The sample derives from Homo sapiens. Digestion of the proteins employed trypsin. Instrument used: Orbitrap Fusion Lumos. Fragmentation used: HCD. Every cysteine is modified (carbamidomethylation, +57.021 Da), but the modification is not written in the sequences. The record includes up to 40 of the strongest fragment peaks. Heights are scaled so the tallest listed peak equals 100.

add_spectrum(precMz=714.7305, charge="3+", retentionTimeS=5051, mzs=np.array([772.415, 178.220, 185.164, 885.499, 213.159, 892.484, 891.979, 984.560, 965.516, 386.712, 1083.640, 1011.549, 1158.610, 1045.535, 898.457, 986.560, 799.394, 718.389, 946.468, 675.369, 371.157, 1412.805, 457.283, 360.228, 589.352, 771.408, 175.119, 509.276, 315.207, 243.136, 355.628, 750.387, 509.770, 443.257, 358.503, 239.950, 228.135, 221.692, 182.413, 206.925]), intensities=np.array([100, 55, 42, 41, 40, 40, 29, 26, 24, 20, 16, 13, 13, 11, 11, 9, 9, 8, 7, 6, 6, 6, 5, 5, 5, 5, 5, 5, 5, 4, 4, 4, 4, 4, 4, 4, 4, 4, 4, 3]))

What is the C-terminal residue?
R, arginine.

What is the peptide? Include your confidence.
VIFPTGDSK[GG]VVLPCNLLR (confidence 0.99)

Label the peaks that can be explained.
- 175.119: y1
- 185.164: a2
- 213.159: b2
- 228.135: internal NL
- 360.228: b3
- 371.157: internal PTGD
- 386.712: y6++
- 443.257: y7++
- 457.283: b4
- 675.369: y5
- 772.415: y6
- 799.394: b8-H2O
- 885.499: y7
- 891.979: y15++
- 892.484: y15++ 13C
- 965.516: y16++
- 984.560: y8
- 1083.640: y9
- 1158.610: b10
- 1412.805: y11

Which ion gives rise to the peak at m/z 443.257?
m/z 443.257, ion y7++, the last 7 residues (LPCNLLR), charge 2+.

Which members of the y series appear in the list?
y1, y5, y6, y7, y8, y9, y11, y15 and y16.

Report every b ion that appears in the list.
b2, b3, b4 and b10.